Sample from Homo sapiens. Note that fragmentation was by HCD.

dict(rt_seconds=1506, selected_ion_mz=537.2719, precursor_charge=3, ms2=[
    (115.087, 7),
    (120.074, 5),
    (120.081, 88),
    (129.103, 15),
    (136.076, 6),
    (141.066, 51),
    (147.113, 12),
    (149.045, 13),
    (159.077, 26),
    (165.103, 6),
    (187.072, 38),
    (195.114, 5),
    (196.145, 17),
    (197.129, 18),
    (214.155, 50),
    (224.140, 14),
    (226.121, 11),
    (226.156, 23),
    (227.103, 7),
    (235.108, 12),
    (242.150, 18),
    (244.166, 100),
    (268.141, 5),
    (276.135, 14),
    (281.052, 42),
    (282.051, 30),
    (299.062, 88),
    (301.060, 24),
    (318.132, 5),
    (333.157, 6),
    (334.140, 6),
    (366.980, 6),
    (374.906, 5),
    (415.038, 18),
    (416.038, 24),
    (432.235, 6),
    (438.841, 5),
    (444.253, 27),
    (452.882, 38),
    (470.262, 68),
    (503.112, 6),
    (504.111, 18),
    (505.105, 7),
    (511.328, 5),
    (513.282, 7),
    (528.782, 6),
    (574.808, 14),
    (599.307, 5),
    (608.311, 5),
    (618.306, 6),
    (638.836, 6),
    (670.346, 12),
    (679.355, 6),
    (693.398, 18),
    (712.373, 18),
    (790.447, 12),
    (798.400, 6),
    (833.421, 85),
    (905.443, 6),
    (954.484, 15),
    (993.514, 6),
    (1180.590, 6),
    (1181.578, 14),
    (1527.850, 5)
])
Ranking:
#1 ADFQRPPGAAEPEPK, confident
Modified residues: none | Monoisotopic mass: 1608.7896 Da | Mass error: +2.6 ppm | Explained intensity: 37% | Cleavages seen: 10 of 14 | From protein: Leukocyte immunoglobulin-like receptor subfamily B member 4 (LILRB4, Q8NHJ6) | Location: 296-310 | Organism: Homo sapiens | Precursor neutral mass: 1608.794 Da | Order taken from the database: A1-D2, G8-A9, P12-E13
Annotated peaks: {"y1+ +K": 147.113, "y2+ +P": 244.166, "y4+ +PE": 470.262, "y5+ +E": 599.307, "y6+ +A": 670.346, "y8+ +GA": 798.400, "y11++ +RPP": 574.808, "y12++ +Q": 638.836, "y13++ +F": 712.373, "b2+ +AD": 187.072, "b3+ +F": 334.140, "b5+ +QR": 618.306, "y1-H2O+": 129.103, "y2-H2O+": 226.156, "a2+": 159.077, "int PGA": 226.121, "int FQR": 432.235, "immonium F": 120.081}